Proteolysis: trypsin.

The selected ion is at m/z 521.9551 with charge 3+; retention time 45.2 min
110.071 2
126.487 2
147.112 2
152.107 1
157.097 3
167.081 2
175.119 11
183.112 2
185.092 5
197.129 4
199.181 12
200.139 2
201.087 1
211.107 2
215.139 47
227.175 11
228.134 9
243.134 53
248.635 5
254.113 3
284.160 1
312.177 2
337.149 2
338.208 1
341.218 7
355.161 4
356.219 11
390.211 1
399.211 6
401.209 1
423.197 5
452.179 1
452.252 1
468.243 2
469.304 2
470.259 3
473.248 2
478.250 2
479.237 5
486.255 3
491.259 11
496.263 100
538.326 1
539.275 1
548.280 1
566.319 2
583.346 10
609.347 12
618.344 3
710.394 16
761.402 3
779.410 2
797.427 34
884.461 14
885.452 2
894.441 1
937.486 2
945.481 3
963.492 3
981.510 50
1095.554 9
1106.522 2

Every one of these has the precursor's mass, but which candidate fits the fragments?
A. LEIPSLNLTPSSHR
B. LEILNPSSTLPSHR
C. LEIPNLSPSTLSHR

Result: B, LEILNPSSTLPSHR. Per candidate, the matched b and y ions number 6 for A, 17 for B and 7 for C.

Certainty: 99%
Fragment annotation:
496.263 → y4
243.134 → b2
981.510 → y9
215.139 → a2
797.427 → y7
710.394 → y6
884.461 → y8
199.181 → internal-IL-CO
609.347 → y5
356.219 → b3
175.119 → y1
491.259 → y9++
227.175 → internal-IL
583.346 → b5
1095.554 → y10
228.134 → internal-LN
341.218 → internal-ILN
399.211 → y3
248.635 → y4++
185.092 → internal-PS
479.237 → y4-NH3
157.097 → internal-PS-CO
963.492 → y9-H2O
470.259 → internal-EILN
486.255 → internal-PSSTL
478.250 → y4-H2O
312.177 → y2
167.081 → internal-PS-H2O
469.304 → b4
779.410 → y7-H2O
110.071 → imm H
200.139 → internal-LN-CO
566.319 → b5-NH3
390.211 → y7-H2O++
338.208 → b3-H2O
548.280 → y10++
539.275 → y10-H2O++